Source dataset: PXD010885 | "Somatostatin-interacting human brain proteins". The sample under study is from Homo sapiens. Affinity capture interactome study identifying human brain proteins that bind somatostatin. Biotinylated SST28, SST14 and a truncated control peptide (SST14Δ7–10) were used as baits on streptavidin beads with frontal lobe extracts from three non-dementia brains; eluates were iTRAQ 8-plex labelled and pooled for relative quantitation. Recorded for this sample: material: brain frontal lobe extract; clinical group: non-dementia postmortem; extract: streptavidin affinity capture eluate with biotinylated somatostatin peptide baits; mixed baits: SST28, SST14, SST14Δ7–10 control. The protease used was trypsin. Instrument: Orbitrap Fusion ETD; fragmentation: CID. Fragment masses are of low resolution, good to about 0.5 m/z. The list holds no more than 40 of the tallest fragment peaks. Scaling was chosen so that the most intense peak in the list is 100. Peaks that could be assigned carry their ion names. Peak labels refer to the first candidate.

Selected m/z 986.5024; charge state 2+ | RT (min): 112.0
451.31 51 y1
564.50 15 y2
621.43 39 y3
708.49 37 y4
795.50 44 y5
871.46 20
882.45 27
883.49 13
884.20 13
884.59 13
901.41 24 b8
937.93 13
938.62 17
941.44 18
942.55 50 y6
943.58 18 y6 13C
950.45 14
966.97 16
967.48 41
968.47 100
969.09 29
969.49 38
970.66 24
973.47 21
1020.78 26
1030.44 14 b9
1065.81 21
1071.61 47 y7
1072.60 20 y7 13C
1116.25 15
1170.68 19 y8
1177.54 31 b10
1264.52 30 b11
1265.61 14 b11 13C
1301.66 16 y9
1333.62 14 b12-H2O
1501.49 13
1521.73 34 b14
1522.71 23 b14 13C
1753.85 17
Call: NVQAEEMVEFSSGLK(itraq8)
Estimated probability: 0.99
Mods: an iTRAQ 8-plex tag on K15 | Molecular formula: C78[13C]7H138N21[15N]O29S | Precursor error: -1.2 ppm | Intensity explained: 51% | Backbone bonds with an ion: 9 of 14 | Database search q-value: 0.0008 | From protein: ATP synthase F(1) complex subunit alpha, mitochondrial (ATP5F1A, P25705) | Organism: Homo sapiens | Measured neutral mass: 1970.990 Da | Residues the ladder does not order: N1-E6